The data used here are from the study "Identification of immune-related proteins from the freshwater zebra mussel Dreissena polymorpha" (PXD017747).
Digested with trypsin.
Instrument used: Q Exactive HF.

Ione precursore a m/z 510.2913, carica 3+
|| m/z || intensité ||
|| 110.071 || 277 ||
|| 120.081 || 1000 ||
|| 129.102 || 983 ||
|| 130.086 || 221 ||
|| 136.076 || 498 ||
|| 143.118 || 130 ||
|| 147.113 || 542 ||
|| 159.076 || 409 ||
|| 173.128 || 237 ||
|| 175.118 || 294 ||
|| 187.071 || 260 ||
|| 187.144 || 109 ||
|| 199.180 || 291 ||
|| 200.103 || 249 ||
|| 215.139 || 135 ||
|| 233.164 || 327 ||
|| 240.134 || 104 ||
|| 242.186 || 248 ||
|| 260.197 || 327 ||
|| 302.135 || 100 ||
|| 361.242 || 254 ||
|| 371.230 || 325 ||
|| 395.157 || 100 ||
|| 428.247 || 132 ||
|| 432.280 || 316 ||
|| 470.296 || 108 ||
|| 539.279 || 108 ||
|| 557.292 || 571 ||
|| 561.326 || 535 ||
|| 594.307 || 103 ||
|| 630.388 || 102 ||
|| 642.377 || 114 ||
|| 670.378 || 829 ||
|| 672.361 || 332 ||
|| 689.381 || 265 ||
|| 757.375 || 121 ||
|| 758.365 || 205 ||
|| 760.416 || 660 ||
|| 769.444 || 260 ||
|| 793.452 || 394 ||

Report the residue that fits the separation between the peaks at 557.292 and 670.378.
The gap amounts to 113.086; the matching residue is leucine or isoleucine (L/I) at residue mass 113.084.

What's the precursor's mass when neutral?
1527.852 Da [(m/z − 1.00728) × 3].

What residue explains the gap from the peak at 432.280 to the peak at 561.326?
For a gap of 129.046, the match is glutamate (E), with residue mass 129.043.

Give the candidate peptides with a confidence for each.
DALKEIVAQEATLK
Chance of being right: 99%
Competing matches: none found

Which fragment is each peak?
147.11 = y(1); 260.20 = y(2); 361.24 = y(3); 432.28 = y(4); 561.33 = y(5); 689.38 = y(6); 760.42 = y(7); 187.07 = b(2); 428.25 = b(4); 557.29 = b(5); 670.38 = b(6); 769.44 = b(7); 129.10 = y(1)-H2O; 130.09 = y(1)-NH3; 242.19 = y(2)-H2O; 672.36 = y(6)-NH3; 539.28 = b(5)-H2O; 159.08 = a(2); 642.38 = a(6); 187.14 = TL-CO internal; 200.10 = AQ internal; 215.14 = TL internal; 302.14 = EAT internal; 371.23 = LKE internal; 470.30 = KEIV internal